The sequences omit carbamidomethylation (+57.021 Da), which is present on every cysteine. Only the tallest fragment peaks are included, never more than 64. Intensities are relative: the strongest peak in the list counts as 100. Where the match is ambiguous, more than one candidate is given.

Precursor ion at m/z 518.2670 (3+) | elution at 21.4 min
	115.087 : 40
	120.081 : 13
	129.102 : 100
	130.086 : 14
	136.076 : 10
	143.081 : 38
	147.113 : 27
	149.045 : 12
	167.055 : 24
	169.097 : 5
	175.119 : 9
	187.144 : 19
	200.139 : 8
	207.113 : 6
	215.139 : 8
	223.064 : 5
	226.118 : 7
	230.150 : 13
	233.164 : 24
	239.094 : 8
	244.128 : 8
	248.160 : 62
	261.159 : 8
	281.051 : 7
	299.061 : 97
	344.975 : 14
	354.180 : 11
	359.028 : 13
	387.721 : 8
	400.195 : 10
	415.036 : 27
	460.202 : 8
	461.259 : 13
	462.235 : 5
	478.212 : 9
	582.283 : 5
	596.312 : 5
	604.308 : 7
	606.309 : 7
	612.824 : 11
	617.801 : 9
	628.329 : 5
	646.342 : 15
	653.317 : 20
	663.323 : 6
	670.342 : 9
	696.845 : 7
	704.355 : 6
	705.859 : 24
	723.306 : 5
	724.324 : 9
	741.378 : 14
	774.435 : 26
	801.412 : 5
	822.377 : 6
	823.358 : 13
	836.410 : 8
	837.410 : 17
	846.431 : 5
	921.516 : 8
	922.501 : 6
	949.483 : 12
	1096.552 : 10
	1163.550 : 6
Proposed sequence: AAADKFLETKDDTK (prob. 0.99)
PTMs: none
Formula: C67H109N17O25
Calculated monoisotopic mass: 1551.7781 Da
Share of listed intensity explained: 47%
Measured neutral mass: 1551.779 Da
Order not shown by the fragments: L7-E8
Annotation: a2 at 115.087; immonium F at 120.081; y1-H2O at 129.102; y1-NH3 at 130.086; b2 at 143.081; y1 at 147.113; y2-H2O at 230.150; y2 at 248.160; y6²⁺ at 354.180; y4-H2O at 460.202; int ADKF at 462.235; y4 at 478.212; b6 at 604.308; y5 at 606.309; y10²⁺ at 612.824; b12²⁺ at 653.317; y11²⁺ at 670.342; y12²⁺ at 705.859; y13²⁺ at 741.378; b8 at 846.431; y8 at 949.483; y9 at 1096.552

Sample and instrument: Enzymatic digestion was performed using trypsin.